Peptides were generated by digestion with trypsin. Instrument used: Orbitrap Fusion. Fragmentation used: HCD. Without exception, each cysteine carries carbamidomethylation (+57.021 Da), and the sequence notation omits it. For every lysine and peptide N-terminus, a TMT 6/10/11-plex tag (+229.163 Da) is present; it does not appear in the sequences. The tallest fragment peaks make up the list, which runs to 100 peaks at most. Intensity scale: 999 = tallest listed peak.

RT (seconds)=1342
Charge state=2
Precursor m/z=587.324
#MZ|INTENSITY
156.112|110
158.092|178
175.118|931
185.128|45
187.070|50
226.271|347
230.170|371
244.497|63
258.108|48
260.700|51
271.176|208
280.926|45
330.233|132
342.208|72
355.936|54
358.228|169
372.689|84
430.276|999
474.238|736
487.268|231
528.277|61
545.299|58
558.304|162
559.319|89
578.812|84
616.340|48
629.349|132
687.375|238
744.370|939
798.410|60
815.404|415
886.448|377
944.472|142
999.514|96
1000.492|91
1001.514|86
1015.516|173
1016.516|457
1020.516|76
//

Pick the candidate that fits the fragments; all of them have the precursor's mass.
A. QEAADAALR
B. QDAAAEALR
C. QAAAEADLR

Option A, QEAADAALR. Per candidate, the matched b and y ions number 13 for A, 6 for B and 4 for C.

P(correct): 0.99
What each peak is:
ion	m/z
y1-NH3	158.09
y1	175.12
int(AL)	185.13
int(AD)	187.07
intact tag	230.17
int(AAD)	258.11
y2-NH3	271.18
a1	330.23
y3-NH3	342.21
b1	358.23
y4	430.28
b2	487.27
y5-NH3	528.28
y5	545.30
b3	558.30
parent-NH3^2	578.81
y6	616.34
b4	629.35
y7	687.38
b5	744.37
y8-H2O	798.41
b6	815.40
b7	886.45
b8	999.51